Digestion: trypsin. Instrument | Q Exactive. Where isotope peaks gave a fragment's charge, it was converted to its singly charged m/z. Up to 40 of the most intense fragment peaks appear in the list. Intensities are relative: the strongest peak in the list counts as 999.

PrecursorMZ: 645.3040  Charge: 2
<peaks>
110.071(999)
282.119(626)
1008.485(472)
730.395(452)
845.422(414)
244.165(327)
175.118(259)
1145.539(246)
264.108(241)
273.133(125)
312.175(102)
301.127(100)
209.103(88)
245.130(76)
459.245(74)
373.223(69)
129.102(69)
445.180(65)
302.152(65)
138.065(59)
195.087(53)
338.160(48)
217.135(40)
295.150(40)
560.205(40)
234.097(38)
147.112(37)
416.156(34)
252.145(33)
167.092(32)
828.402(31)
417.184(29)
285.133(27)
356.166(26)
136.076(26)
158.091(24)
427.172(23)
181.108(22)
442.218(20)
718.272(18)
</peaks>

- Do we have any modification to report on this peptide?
  Negative.

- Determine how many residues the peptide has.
  A total of 11 residues.

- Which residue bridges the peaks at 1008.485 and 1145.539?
  Spacing 137.054 -> histidine (H), residue mass 137.059.

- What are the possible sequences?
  {"SGHYDGTIFHR": "99%"}

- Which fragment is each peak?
  m/z 175.118: y1+
m/z 312.175: y2+
m/z 459.245: y3+
m/z 730.395: y6+
m/z 845.422: y7+
m/z 1008.485: y8+
m/z 1145.539: y9+
m/z 282.119: b3+
m/z 445.180: b4+
m/z 560.205: b5+
m/z 718.272: b7+
m/z 158.091: y1-NH3+
m/z 295.150: y2-NH3+
m/z 442.218: y3-NH3+
m/z 828.402: y7-NH3+
m/z 264.108: b3-H2O+
m/z 427.172: b4-H2O+
m/z 417.184: a4+
m/z 167.092: internal GH-CO
m/z 195.087: internal GH
m/z 273.133: internal HY-CO
m/z 285.133: internal FH
m/z 301.127: internal HY
m/z 416.156: internal HYD
m/z 110.071: imm H
m/z 136.076: imm Y

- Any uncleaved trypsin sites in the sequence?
  No missed sites.

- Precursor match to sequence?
  -1.1 ppm, based on a calculated m/z of 645.3047.

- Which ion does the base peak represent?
  Ion imm H is the peak at m/z 110.071: the immonium ion of histidine.

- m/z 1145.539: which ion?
  The ion y9+ gives the peak at m/z 1145.539; it corresponds to the last 9 residues (HYDGTIFHR), charge 1+.